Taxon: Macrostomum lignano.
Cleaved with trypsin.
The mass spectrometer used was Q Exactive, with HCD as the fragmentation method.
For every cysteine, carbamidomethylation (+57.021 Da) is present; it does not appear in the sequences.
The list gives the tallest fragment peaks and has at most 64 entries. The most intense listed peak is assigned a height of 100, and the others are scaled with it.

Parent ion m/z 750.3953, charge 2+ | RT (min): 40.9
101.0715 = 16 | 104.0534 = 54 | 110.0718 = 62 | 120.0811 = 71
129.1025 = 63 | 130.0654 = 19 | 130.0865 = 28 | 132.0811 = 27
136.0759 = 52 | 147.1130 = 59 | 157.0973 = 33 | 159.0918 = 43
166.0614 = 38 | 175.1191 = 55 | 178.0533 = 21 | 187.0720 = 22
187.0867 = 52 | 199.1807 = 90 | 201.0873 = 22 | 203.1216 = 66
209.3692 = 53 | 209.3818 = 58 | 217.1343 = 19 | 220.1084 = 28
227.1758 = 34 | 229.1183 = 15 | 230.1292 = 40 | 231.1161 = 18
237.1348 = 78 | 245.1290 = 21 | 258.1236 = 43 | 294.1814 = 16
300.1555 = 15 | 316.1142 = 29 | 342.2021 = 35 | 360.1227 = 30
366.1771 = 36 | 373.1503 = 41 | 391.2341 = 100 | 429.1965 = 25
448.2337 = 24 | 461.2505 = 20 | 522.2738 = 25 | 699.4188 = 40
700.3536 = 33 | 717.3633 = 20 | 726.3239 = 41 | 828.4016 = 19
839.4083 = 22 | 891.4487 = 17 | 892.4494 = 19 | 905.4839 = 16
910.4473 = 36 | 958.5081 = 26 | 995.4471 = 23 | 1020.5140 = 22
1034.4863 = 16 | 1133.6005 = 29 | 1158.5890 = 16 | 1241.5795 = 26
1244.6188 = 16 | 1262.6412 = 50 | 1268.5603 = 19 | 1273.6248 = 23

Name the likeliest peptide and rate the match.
{"LLDAEIQQQWQK": "99%"}

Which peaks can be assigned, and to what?
101.0715 imm. Q, 129.1025 y1-H2O, 130.0865 y1-NH3, 147.1130 y1, 159.0918 imm. W, 199.1807 a2, 227.1758 b2, 342.2021 b3, 461.2505 y3, 717.3633 y5, 828.4016 y6-NH3, 958.5081 y7, 1158.5890 y9, 1273.6248 y10

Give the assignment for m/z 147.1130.
m/z 147.1130, ion y1, the last residue (K), charge 1+.

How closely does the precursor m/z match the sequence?
Calc. m/z 750.3963, error -1.3 ppm.